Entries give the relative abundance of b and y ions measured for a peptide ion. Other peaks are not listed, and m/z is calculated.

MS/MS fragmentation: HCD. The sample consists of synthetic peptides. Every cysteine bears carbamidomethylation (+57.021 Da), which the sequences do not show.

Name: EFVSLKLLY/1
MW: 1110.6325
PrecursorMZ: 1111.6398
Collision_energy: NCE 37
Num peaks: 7
277.118 100 b2
295.165 4 y2
376.187 33 b3
463.219 21 b4
536.344 6 y4
576.303 4 b5
817.482 19 b7

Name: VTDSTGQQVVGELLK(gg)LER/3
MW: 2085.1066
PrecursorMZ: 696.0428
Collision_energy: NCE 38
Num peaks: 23
175.119 23 y1
201.123 23 b2
304.162 15 y2
316.150 4 b3
386.737 3 y5++
403.182 2 b4
417.246 25 y3
504.230 3 b5
561.251 3 b6
659.383 39 y4
689.310 6 b7
772.468 34 y5
817.369 13 b8
885.552 28 y6
916.437 5 b9
943.503 1 y16++
1014.594 12 y7
1071.616 100 y8
1170.684 65 y9
1269.753 22 y10
1397.811 11 y11
1525.870 1 y12
1582.891 2 y13

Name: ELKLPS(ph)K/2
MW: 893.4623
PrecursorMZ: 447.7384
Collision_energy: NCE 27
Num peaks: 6
147.113 100 y1
243.134 55 b2
371.229 23 b3
484.313 58 b4
652.343 25 y5
748.364 13 b6

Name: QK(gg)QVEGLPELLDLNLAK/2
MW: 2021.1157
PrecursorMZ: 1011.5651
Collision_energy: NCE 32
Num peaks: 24
147.113 4 y1
218.150 11 y2
331.234 6 y3
371.204 21 b2
445.277 16 y4
499.262 17 b3
558.361 24 y5
562.291 2 b9++
598.331 2 b4
618.833 2 b10++
673.388 18 y6
727.373 4 b5
732.888 2 b12++
786.472 12 y7
897.479 11 b7
899.556 10 y8
994.532 4 b8
1028.599 4 y9
1125.651 100 y10
1238.735 8 y11
1295.757 34 y12
1424.800 23 y13
1523.868 13 y14
1651.927 7 y15

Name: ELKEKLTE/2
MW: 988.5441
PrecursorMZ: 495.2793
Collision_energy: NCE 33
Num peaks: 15
148.060 73 y1
243.134 8 b2
249.108 100 y2
371.229 30 b3
374.216 28 y6++
421.753 19 b7++
430.758 33 y7++
490.287 27 y4
500.271 8 b4
619.330 40 y5
628.366 7 b5
741.451 11 b6
747.425 64 y6
842.498 5 b7
860.509 4 y7

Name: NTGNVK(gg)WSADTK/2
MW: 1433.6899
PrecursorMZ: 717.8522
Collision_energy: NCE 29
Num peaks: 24
147.113 18 y1
216.098 52 b2
248.160 70 y2
273.119 10 b3
363.187 18 y3
387.162 24 b4
434.225 22 y4
475.241 4 y7++
486.231 28 b5
521.257 60 y5
524.775 9 y8++
581.796 8 y9++
594.276 4 b10++
610.307 35 y10++
660.831 64 y11++
707.336 100 y6
728.369 17 b6
914.448 11 b7
949.474 100 y7
1001.480 4 b8
1048.542 31 y8
1162.585 19 y9
1187.544 14 b10
1219.607 51 y10

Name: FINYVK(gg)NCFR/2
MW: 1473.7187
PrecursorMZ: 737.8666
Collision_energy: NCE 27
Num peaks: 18
175.119 9 y1
261.160 32 b2
322.187 8 y2
375.203 46 b3
469.237 7 y6++
482.218 11 y3
538.266 21 b4
550.769 14 y7++
596.261 45 y4
607.790 59 y8++
637.334 10 b5
664.332 14 y9++
838.399 100 y5
879.472 8 b6
937.467 75 y6
1100.531 56 y7
1214.573 80 y8
1300.614 4 b9

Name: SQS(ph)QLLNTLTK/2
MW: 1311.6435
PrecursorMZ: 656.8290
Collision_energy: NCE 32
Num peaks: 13
147.113 21 y1
216.098 67 b2
248.160 42 y2
361.245 18 y3
383.096 7 b3
462.292 26 y4
511.155 4 b4
576.335 62 y5
624.239 8 b5
689.419 100 y6
802.503 61 y7
930.562 38 y8
1097.560 31 y9

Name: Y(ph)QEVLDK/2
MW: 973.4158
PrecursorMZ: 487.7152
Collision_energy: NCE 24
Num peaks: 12
147.113 27 y1
262.140 43 y2
366.200 6 y6++
372.096 62 b2
375.224 65 y3
474.292 37 y4
501.138 27 b3
600.207 18 b4
603.335 100 y5
713.291 8 b5
731.393 15 y6
828.318 5 b6

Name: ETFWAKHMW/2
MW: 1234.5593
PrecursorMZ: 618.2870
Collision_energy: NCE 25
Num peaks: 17
205.097 100 y1
231.098 22 b2
336.138 29 y2
378.166 14 b3
429.708 14 y6++
450.722 14 b7++
473.197 24 y3
503.242 60 y7++
516.242 39 b8++
553.766 32 y8++
601.292 42 y4
635.282 8 b5
672.329 51 y5
858.408 52 y6
900.436 13 b7
1005.476 37 y7
1031.477 40 b8